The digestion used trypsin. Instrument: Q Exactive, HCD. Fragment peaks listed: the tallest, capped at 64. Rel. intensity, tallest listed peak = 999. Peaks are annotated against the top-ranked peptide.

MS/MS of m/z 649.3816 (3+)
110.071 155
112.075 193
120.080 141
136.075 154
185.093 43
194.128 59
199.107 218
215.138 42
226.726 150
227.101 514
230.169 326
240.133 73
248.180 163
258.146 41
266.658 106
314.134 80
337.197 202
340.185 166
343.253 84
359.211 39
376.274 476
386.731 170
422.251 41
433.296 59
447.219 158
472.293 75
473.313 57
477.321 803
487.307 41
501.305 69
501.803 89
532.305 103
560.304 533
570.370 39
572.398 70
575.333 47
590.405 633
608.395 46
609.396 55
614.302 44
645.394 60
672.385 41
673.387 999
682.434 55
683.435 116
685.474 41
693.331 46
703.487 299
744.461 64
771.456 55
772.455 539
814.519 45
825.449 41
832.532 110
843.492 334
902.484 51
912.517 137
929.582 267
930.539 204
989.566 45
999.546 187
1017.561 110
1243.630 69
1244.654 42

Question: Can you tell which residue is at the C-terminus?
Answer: The residue is lysine (K).

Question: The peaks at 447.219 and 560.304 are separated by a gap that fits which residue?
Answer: The gap is 113.085, which matches leucine or isoleucine (L/I), residue mass 113.084.

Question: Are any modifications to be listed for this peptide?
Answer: Yes: a TMT 6/10/11-plex tag on the N-terminus, carbamidomethylation on C2 and a TMT 6/10/11-plex tag on K14.

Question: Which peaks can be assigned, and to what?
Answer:
376.274 y1
477.321 y2
590.405 y3
703.487 y4
832.532 y5
929.582 y6
447.219 b2
560.304 b3
673.387 b4
772.455 b5
843.492 b6
1017.561 b8
572.398 y3-H2O
685.474 y4-H2O
814.519 y5-H2O
912.517 b7-H2O
999.546 b8-H2O
532.305 a3
645.394 a4
744.461 a5
989.566 a8
185.093 internal SP
199.107 internal PE-CO
215.138 internal LT
227.101 internal PE
240.133 internal VAS-H2O
258.146 internal VAS
314.134 internal SPE
340.185 internal PEI
230.169 cleaved tag

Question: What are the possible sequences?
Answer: [TMT6plex]-GC[Carbamidomethyl]ILVASSPEILTK[TMT6plex]
ID confidence: 99%
Also possible: n/a

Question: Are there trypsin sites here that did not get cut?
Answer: Zero.